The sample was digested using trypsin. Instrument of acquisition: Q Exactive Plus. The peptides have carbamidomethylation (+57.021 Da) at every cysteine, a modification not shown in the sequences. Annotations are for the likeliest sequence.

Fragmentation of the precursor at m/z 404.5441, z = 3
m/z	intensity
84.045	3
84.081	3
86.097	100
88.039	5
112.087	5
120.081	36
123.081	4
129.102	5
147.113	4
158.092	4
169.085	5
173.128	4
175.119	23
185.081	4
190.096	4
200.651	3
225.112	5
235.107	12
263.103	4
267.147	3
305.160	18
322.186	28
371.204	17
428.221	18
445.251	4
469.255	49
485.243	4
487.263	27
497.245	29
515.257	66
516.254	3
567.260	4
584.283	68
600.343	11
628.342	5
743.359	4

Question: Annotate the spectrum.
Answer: imm L/I at 86.097; imm D at 88.039; imm R-17 at 112.087; b2-17^2 at 120.081; y1-17 at 158.092; y1 at 175.119; int. DF-28 at 235.107; int. DF at 263.103; y2-17 at 305.160; y2 at 322.186; b3 at 371.204; b4 at 428.221; y3 at 469.255; a5 at 487.263; b5-18 at 497.245; b5 at 515.257; y4-17 at 567.260; y4 at 584.283; a6 at 600.343; b6 at 628.342; b7 at 743.359

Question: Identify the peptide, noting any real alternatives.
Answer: RVDGSIDFFR
Conf.: 99%
Other possibilities: nothing close

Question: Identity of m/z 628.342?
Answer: The identity of the m/z 628.342 peak is b6: the first 6 residues (RVDGSI), charge 1+.

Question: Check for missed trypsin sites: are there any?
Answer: The peptide has 1, after R1.

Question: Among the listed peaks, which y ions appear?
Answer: y1, y2, y3 and y4.